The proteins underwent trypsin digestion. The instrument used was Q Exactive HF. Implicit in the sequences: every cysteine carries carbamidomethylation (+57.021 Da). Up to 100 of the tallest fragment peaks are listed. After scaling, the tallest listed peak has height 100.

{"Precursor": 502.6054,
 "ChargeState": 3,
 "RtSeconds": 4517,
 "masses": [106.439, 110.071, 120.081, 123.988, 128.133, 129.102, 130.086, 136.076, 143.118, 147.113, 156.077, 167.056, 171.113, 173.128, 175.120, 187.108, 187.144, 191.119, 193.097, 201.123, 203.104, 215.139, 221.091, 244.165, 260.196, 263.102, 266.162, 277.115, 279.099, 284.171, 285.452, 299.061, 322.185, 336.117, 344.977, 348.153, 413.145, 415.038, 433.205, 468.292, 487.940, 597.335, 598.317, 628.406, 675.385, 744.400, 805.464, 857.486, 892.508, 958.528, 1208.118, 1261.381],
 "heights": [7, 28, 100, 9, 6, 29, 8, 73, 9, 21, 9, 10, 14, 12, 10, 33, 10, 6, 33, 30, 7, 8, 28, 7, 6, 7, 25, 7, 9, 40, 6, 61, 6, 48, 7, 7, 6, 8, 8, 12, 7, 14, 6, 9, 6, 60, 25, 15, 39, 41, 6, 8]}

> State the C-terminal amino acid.
Lysine, symbol K.

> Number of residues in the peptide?
13 residues.

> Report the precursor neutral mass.
1504.794 Da, calculated as (m/z − 1.00728) × 3.

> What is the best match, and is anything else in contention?
LGYDVTIFEALHK (near certain)

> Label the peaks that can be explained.
y1 at 147.113; y2 at 284.171; y4 at 468.292; y5 at 597.335; y6 at 744.400; y7 at 857.486; y8 at 958.528; b2 at 171.113; y1-H2O at 129.102; y1-NH3 at 130.086; y2-H2O at 266.162; a2 at 143.118; VT-CO internal at 173.128; TI-CO internal at 187.144; GY-CO internal at 193.097; VT internal at 201.123; TI internal at 215.139; GY internal at 221.091; YD internal at 279.099; ALH internal at 322.185; GYD internal at 336.117; FEA internal at 348.153; imm H at 110.071; imm F at 120.081; imm Y at 136.076

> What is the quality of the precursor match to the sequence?
theoretical_mz=502.6048; error=+1.2 ppm.